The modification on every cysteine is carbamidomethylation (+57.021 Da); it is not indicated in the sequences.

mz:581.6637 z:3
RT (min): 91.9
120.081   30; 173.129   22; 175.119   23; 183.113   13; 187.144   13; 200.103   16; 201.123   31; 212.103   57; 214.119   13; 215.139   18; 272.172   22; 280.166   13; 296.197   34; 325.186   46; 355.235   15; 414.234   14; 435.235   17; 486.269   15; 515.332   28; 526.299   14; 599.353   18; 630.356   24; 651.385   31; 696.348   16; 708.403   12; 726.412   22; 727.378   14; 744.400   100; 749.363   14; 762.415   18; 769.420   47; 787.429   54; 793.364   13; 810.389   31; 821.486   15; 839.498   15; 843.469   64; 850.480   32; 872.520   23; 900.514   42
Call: TRDIITSIVNDLNIR (prob. 0.99)
Mods: none
Elemental formula: C74H131N23O25
Monoisotopic mass: 1741.9686 Da
Precursor mass error: +0.4 ppm
Explained intensity: 54%
Bonds covered: 8 of 14
Order taken from the database: T1-I4, T6-S7, L12-I14
Ion assignments: y1 at 175.12, y4 at 515.33, y5 at 630.36, y6 at 744.40, y7 at 843.47, b4 at 486.27, b5 at 599.35, b7 at 787.43, b8 at 900.51, y6-NH3 at 727.38, b7-H2O at 769.42, a8 at 872.52, SI-CO internal at 173.13, SI-H2O internal at 183.11, IT-CO internal at 187.14, SI internal at 201.12, VN internal at 214.12, IT internal at 215.14, SIVN internal at 414.23

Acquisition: Sample: Homo sapiens. Sample conditions: material: lung tissue; clinical group: lung adenocarcinoma tumor; method: nanoLC-MS/MS, Q Exactive Plus, data-dependent, label-free. Cleaved with trypsin. MS2 fragmentation method: HCD.